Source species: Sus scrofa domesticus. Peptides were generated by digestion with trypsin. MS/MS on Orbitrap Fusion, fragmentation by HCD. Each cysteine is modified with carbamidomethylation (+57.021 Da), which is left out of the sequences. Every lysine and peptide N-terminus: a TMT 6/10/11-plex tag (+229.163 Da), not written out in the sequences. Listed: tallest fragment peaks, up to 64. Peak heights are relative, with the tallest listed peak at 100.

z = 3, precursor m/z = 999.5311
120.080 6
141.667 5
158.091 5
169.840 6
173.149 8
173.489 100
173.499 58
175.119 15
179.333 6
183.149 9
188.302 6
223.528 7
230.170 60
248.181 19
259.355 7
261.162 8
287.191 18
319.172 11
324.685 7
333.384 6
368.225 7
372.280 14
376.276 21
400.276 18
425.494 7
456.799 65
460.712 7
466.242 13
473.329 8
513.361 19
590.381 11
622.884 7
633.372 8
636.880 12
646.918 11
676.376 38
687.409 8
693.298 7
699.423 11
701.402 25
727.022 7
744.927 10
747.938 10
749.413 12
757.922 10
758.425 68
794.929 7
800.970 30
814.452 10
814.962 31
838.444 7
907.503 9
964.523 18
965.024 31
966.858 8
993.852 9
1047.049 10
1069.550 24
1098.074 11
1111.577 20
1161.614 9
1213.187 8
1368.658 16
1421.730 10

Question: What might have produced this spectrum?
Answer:
  GLLSGEEKENLPSDYMVPIFSGR [very high, 99%]

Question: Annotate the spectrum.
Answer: immonium F 120.080; y1-17 158.091; y1 175.119; cleaved tag 230.170; b1 287.191; y3 319.172; a2 372.280; b2 400.276; y4 466.242; b3 513.361; b8^2 636.880; y6 676.376; b9^2 701.402; b10-18^2 749.413; b10^2 758.425; b11^2 814.962; b14^2 964.523; b14^2 iso1 965.024; parent-17^3 993.852; y9 1069.550; b16^2 1111.577; y12 1368.658